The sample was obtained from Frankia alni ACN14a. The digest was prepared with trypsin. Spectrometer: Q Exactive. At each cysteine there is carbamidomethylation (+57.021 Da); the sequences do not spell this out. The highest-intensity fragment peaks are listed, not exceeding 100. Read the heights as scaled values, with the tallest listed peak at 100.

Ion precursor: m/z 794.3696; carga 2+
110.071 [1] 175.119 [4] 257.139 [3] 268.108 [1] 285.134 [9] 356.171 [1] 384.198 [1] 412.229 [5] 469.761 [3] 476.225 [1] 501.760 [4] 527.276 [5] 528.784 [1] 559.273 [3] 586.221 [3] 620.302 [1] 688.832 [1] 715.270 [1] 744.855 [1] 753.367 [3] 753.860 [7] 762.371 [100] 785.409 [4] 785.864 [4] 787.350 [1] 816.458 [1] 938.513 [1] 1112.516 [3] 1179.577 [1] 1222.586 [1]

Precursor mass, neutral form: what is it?
Neutral mass: 1586.725 Da; formula: (m/z − 1.00728) × 2.

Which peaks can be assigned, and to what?
* 175.12 = y1 +R
* 476.23 = y4 +PM[Oxidation]G
* 501.76 = y8^2
* 559.27 = y9^2 +D
* 285.13 = b2 +FH
* 356.17 = b3 +A
* 586.22 = b5 +DD
* 715.27 = b6 +E
* 1112.52 = b9 +QLR
* 412.23 = y4-64
* 938.51 = y8-64
* 469.76 = y8-64^2
* 527.28 = y9-64^2
* 257.14 = a2
* 762.37 = precursor-64^2
* 785.86 = precursor-17^2
* 110.07 = immonium H

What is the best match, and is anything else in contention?
FHADDEQLRPM[Oxidation]GR
Conf.: almost certain, 99%

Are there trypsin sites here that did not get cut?
No missed sites.